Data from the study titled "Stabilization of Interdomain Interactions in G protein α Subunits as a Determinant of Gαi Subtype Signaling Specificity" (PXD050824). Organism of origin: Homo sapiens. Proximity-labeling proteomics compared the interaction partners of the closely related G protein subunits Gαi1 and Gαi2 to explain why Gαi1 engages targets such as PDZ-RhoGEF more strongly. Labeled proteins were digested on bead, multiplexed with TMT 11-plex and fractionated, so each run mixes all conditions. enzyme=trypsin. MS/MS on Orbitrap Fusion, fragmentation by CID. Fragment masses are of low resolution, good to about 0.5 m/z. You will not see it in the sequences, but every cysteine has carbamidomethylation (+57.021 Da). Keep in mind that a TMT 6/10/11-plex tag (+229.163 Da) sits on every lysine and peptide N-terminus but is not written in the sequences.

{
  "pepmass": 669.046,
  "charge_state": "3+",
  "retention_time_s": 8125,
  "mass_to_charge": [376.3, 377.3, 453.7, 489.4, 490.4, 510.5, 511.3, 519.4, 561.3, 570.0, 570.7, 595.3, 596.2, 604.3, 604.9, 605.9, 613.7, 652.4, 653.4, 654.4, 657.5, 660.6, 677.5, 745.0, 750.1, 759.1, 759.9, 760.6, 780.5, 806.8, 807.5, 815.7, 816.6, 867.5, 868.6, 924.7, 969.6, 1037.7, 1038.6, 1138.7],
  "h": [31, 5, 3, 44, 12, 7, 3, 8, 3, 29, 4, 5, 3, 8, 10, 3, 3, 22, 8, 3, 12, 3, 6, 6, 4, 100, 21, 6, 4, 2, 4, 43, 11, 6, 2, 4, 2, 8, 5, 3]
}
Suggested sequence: TTGYTNKEM[+31.9898]LK [85%]
Chemical formula: C79[13C]12H152N17[15N]3O27S | Intensity explained: 65% | Cleavages seen: 3 of 10 | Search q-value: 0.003 | From protein: 3'-5' RNA helicase YTHDC2 (YTHDC2, Q9H6S0) | Residues: 386-396 | Measured neutral mass: 2004.116 Da
Marked peaks: 376.3 -> y1, 489.4 -> y2, 490.4 -> y2 13C, 570.0 -> y5++, 604.3 -> b7-NH3++ or b7-H2O++, 652.4 -> y3 or b4, 759.1 -> y8++ or b9++, 815.7 -> b10++, 867.5 -> b6, 868.6 -> b6 13C, 1138.7 -> y5